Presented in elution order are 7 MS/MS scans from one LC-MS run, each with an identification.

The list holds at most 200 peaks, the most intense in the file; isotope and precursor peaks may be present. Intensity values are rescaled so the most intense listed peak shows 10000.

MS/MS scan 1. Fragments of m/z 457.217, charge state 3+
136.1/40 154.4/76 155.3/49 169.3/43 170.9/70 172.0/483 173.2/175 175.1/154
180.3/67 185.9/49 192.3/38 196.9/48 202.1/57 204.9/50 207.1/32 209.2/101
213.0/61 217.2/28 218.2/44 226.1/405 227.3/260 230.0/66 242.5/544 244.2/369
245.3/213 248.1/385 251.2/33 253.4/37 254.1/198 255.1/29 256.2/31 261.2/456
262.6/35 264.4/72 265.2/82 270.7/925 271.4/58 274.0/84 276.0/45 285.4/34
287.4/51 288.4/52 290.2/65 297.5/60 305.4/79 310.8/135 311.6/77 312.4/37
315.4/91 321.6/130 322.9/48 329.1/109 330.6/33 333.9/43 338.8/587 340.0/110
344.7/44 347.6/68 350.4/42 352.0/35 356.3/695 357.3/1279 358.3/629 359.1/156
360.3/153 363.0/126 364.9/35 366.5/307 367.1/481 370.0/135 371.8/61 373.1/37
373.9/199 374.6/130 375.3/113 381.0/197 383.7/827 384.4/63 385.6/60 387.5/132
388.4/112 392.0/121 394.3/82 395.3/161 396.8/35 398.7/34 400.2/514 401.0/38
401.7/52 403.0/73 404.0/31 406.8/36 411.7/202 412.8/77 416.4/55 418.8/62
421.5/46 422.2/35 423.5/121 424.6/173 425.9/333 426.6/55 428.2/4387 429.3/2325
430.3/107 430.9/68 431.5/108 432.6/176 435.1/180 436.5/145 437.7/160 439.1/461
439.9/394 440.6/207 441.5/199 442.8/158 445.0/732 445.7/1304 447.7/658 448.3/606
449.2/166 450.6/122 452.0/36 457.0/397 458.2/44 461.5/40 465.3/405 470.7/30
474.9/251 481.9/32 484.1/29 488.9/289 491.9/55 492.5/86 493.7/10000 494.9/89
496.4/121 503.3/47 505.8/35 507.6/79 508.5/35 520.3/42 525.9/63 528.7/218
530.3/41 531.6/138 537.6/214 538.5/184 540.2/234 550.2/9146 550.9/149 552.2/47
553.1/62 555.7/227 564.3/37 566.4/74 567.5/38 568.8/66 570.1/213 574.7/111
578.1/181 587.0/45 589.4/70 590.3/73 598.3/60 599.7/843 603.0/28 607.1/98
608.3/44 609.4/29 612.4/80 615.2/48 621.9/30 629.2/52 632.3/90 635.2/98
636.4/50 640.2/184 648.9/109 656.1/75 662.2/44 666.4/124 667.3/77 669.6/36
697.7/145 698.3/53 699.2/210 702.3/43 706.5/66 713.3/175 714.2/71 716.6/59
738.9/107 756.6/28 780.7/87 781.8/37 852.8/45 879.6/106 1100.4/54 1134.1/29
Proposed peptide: GNVLGM(ox)M(ox)PHPER
Probability correct: 0.98
Other candidates: nothing close
Ions assigned: y(8)++ (493.7); y(9)++ (550.2); y(10)++ (599.7); b(2)+ (172.0); y(7)++ (465.3)

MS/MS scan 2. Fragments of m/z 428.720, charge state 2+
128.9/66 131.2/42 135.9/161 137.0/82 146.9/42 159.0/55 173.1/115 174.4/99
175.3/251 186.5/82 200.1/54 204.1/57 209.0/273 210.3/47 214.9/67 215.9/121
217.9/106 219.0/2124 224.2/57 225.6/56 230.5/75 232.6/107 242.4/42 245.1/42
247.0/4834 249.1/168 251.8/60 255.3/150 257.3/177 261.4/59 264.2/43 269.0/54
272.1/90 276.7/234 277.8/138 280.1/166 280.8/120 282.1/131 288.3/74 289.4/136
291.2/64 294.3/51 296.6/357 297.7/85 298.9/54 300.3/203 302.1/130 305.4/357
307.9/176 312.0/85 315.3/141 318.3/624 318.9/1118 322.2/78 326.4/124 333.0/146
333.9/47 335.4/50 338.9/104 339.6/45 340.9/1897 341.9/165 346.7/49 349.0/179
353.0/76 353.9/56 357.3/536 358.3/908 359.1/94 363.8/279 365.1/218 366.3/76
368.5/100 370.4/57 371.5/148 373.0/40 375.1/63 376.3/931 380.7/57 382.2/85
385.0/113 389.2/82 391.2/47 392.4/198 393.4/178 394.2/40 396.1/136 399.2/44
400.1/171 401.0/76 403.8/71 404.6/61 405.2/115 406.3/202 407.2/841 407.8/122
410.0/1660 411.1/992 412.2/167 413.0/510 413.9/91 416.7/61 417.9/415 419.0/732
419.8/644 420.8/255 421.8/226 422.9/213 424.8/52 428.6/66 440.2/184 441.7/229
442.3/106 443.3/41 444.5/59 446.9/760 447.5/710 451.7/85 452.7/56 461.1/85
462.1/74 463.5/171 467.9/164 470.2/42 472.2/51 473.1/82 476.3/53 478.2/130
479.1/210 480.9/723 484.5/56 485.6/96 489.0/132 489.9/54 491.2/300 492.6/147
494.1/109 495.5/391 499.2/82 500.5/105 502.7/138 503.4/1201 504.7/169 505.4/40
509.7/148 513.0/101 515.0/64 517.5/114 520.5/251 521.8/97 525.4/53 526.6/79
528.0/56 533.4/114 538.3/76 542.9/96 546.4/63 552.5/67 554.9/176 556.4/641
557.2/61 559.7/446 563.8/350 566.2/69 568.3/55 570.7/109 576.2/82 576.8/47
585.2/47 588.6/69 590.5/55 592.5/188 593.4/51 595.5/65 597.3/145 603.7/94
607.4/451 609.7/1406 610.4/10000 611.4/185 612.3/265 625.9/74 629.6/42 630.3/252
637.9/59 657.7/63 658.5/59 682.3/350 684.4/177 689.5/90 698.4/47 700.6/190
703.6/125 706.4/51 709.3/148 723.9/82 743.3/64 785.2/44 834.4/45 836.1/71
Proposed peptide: FVYASNR
Probability correct: 0.99
Other candidates: nothing close
Ions assigned: y(5)+ (610.4); b(2)+ (247.0); a(2)+ (219.0); b(3)+ (410.0); y(3)+ (376.3); b(6)+ (682.3); y(5)+ isotope (611.4)

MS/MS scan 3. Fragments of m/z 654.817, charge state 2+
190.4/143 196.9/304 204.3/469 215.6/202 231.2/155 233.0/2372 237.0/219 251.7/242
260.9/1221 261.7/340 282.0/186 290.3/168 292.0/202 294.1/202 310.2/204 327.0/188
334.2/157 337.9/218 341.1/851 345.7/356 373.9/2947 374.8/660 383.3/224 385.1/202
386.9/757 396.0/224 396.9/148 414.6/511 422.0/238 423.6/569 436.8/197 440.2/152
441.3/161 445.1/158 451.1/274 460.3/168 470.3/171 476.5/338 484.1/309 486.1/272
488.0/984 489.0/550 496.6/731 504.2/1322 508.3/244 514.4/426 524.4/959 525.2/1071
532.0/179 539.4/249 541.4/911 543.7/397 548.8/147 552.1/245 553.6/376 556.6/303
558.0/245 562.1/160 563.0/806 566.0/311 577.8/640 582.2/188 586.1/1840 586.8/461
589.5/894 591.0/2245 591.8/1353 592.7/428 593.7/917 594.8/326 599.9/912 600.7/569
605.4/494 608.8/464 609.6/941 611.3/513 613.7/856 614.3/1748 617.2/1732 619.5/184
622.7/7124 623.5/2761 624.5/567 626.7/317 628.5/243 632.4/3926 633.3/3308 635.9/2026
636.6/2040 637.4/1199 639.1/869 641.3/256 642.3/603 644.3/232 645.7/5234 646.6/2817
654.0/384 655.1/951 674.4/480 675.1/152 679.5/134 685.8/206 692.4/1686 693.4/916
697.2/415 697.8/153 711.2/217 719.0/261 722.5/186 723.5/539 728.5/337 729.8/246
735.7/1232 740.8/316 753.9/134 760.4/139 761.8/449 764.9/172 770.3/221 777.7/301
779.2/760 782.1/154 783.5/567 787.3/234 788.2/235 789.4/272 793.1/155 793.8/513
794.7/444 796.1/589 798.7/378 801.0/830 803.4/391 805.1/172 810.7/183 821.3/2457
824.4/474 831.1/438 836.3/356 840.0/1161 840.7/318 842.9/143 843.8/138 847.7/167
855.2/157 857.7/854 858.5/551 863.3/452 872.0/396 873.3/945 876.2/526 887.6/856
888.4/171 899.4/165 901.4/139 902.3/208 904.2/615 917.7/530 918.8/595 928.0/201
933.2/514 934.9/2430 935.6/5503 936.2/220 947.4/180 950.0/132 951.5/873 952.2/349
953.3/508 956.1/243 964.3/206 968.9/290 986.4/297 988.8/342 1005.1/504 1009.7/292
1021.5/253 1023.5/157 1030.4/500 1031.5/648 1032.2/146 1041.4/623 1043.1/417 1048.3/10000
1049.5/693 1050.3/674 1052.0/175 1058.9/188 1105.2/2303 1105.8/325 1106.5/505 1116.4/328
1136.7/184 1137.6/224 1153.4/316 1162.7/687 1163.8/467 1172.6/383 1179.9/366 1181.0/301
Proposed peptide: M(ox)ILNETSYHGK
Probability correct: 0.99
Other candidates: nothing close
Ions assigned: y(9)+ (1048.3); y(8)+ (935.6); prec-H2O++ (645.7); b(3)+ (373.9); y(7)+ (821.3); a(2)+ (233.0); y(5)+ (591.0); b(5)+ (617.2); y(6)+ (692.4); y(4)+ (504.2); b(2)+ (260.9); b(4)+ (488.0); y(6)+ isotope (693.4); y(3)+ (341.1); y(9)+ isotope (1049.5); b(3)+ isotope (374.8); y(9)-H2O+ (1030.4); b(7)-H2O+ (787.3)

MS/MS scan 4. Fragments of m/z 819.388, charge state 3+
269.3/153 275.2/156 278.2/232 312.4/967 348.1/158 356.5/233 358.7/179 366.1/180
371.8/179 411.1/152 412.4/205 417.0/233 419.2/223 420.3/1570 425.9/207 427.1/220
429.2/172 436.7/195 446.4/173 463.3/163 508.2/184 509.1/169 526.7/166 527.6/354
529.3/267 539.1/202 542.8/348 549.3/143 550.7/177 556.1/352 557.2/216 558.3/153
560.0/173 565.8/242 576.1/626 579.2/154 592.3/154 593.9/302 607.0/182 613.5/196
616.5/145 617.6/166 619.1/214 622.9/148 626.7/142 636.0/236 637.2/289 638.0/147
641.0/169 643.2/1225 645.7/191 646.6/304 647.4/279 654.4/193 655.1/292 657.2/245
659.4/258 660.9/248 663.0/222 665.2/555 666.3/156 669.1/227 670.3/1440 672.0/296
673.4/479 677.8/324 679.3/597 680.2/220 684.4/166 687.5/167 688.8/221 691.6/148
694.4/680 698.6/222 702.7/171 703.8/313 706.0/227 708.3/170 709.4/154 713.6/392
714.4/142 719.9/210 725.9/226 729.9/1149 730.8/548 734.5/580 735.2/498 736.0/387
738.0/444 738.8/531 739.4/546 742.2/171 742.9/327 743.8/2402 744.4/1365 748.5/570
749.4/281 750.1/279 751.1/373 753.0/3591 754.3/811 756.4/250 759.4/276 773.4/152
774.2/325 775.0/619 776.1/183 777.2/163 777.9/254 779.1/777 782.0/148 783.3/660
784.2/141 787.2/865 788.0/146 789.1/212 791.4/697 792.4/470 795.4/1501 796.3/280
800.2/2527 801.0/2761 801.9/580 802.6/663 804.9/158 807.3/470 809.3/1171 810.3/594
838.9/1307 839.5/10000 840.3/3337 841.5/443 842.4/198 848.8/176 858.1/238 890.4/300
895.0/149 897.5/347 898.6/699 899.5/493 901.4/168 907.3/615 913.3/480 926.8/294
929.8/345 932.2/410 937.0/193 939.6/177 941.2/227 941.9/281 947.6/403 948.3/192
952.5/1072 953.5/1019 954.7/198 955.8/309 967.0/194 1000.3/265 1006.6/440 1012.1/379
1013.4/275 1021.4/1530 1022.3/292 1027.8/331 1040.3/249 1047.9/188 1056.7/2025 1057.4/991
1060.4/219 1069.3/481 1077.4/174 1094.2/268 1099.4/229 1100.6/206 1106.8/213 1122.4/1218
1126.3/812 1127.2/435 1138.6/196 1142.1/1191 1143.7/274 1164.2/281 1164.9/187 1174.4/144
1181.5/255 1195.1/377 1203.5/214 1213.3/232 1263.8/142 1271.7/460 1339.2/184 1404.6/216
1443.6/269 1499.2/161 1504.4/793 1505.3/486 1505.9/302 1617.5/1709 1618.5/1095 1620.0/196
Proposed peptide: GGVMAC(cam)SHVGGLSGSFIPVSEDHR
Probability correct: 0.99
Other candidates: nothing close
Ions assigned: y(7)+ (839.5); b(16)++ (753.0); y(7)+ isotope (840.3); b(8)+ (800.2); b(16)-H2O++ (743.8); y(20)++ (1056.7); b(17)+ (1617.5); y(7)++ (420.3); y(19)++ (1021.4); b(15)-H2O++ (670.3); y(5)+ (643.2); y(21)++ (1122.4); b(17)++ (809.3); b(17)+ isotope (1618.5); y(8)+ (952.5); b(12)+ (1126.3); b(6)+ (576.1); b(12)+ isotope (1127.2); b(11)+ (1013.4); y(13)+ (1443.6); b(13)+ (1213.3); y(3)+ (427.1)

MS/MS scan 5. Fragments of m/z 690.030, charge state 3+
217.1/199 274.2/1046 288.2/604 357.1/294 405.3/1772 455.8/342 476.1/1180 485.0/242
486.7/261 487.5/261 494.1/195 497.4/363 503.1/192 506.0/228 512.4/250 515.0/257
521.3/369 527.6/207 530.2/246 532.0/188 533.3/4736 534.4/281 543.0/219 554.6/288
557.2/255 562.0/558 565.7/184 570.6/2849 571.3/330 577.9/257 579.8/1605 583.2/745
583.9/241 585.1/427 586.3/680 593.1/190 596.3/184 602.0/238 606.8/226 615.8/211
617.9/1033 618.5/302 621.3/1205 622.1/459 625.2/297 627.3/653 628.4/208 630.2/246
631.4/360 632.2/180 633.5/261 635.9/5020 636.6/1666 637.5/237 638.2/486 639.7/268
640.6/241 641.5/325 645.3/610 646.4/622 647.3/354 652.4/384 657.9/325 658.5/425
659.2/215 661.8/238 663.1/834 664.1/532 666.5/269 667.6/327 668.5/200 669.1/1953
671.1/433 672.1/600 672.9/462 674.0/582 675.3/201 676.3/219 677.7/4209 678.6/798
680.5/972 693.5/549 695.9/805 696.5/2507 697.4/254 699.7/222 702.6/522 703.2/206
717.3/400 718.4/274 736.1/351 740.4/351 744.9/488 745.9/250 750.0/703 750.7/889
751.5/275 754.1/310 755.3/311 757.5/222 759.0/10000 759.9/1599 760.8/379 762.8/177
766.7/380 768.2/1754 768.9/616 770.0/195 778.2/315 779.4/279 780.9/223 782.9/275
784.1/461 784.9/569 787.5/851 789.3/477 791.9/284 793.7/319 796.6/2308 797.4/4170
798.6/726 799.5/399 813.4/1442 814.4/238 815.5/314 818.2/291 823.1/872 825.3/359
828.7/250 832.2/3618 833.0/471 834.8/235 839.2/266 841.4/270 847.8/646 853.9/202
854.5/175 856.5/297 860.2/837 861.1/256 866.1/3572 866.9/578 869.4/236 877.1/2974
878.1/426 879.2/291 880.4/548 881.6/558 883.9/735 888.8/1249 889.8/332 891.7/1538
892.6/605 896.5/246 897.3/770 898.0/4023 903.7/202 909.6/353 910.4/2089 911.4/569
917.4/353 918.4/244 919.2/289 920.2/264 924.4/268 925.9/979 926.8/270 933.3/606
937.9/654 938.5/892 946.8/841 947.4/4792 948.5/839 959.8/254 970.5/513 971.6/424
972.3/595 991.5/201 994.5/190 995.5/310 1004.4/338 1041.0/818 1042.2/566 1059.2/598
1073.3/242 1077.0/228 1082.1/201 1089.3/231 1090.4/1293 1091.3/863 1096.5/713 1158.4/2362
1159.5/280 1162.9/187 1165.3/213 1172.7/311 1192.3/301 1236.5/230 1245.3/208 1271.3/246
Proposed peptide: AAITKEGSDVSVITYGAMVR
Probability correct: 0.99
Other candidates: nothing close
Ions assigned: b(19)++ (947.4); y(5)+ (533.3); y(7)+ (797.4); b(18)++ (898.0); b(17)++ (832.2); y(6)+ (696.5); b(12)+ (1158.4); y(8)+ (910.4); y(3)+ (405.3); b(13)++ (636.6); b(12)++ (579.8); b(18)-H2O++ (888.8); y(4)+ (476.1); y(2)+ (274.2); b(19)-H2O++ (938.5); y(7)+ isotope (798.6); y(8)+ isotope (911.4); b(4)+ (357.1); y(5)+ isotope (534.4); b(12)+ isotope (1159.5); y(6)+ isotope (697.4)

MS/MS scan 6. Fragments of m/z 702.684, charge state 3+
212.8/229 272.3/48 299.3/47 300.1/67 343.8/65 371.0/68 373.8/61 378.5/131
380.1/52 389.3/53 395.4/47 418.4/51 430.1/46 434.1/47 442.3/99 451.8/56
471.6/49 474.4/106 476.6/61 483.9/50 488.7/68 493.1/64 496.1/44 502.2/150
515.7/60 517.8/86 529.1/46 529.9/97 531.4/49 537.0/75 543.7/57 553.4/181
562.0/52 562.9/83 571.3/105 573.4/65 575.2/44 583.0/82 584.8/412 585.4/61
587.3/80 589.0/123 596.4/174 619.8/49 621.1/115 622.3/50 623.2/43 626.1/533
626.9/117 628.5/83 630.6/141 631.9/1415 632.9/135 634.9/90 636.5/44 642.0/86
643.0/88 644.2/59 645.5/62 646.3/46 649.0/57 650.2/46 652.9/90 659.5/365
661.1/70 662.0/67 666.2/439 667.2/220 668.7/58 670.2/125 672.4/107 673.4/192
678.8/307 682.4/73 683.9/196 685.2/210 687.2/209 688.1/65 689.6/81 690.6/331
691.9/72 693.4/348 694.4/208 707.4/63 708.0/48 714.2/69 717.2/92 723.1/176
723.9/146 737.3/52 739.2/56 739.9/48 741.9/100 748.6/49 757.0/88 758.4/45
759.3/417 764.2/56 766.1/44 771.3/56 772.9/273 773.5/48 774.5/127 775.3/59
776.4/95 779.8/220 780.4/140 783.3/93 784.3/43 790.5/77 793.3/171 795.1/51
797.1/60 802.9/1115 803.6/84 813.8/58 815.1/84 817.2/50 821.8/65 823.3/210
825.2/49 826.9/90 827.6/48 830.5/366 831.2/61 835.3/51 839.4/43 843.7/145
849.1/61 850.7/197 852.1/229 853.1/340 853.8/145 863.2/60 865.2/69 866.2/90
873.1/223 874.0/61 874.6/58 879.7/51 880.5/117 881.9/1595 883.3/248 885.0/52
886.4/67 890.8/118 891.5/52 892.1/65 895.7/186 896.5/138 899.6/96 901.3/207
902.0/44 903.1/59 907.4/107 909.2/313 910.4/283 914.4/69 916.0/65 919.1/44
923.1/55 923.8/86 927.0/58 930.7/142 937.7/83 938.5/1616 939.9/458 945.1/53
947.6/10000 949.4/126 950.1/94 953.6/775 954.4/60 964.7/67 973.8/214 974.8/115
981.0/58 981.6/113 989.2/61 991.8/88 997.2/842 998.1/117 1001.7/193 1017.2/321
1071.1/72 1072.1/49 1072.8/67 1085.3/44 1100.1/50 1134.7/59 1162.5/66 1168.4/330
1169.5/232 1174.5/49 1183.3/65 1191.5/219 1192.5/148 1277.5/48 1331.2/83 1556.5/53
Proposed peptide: LVMGTSADYPPYEWHLVK
Probability correct: 0.99
Other candidates: nothing close
Ions assigned: y(16)++ (947.6); b(9)+ or y(16)-H2O++ (938.5); y(15)++ (881.9); y(16)+++ (631.9); y(13)++ (802.9); y(17)++ (997.2); y(10)++ (666.2); y(12)++ (759.3); y(9)++ (584.8); y(15)-H2O++ (873.1)

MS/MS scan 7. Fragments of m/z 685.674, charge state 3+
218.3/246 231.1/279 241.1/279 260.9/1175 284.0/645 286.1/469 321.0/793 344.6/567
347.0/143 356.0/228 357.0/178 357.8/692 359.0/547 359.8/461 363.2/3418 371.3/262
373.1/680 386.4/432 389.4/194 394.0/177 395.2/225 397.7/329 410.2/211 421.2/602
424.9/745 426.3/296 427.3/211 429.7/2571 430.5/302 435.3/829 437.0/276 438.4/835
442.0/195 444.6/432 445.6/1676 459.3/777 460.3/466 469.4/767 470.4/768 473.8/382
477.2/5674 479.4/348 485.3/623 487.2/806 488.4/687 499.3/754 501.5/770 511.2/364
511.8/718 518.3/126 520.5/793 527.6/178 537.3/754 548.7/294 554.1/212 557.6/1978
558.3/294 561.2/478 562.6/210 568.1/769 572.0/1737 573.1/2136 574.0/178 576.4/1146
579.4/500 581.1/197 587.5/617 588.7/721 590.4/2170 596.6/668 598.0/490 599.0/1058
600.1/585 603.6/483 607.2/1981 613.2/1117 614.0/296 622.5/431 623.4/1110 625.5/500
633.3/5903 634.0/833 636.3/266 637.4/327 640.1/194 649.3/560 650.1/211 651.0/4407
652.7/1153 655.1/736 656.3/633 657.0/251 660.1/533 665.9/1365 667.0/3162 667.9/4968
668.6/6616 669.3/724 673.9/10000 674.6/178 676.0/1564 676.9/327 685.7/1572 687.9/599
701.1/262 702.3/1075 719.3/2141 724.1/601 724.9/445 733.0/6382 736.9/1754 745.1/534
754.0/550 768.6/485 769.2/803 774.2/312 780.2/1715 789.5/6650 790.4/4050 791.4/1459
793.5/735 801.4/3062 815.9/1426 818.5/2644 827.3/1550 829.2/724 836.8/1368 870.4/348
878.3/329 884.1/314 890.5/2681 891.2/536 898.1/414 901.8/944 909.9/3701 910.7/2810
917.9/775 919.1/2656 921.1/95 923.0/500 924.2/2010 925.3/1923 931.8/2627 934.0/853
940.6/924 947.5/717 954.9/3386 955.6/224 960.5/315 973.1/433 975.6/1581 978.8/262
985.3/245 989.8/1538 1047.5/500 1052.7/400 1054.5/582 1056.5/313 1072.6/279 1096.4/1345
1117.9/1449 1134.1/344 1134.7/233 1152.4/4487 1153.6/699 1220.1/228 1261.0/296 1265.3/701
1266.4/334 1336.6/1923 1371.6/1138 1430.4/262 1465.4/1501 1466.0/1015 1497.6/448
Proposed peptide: AFFAQTEEEVLAELNSTR
Probability correct: 0.99
Other candidates: nothing close
Ions assigned: b(14)++ (789.5); b(12)++ (668.6); b(13)++ (733.0); b(11)++ (633.3); y(4)+ (477.2); b(10)+ (1152.4); y(3)+ (363.2); b(16)++ (890.5); y(16)++ (919.1); y(5)+ (590.4); y(6)+ (719.3); b(8)+ (924.2); b(12)+ (1336.6); y(13)-H2O++ (736.9); y(6)-NH3+ (702.3)

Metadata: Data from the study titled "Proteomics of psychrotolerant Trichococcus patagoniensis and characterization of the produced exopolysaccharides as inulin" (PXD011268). Species of origin: Trichococcus patagoniensis. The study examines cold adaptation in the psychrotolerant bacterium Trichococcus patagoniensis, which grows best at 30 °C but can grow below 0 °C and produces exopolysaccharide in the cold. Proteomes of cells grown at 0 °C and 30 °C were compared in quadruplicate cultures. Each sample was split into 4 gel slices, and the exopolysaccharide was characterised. Experimental condition: strain: DSM 18806T; material: cells; treatment: growth at 30 °C; extract: French press lysate, in-gel tryptic digest; fraction: gel slice c. The protease here was trypsin. Run on LTQ Orbitrap, fragmented with CID. MS2 resolution: low (0.5 m/z tolerance).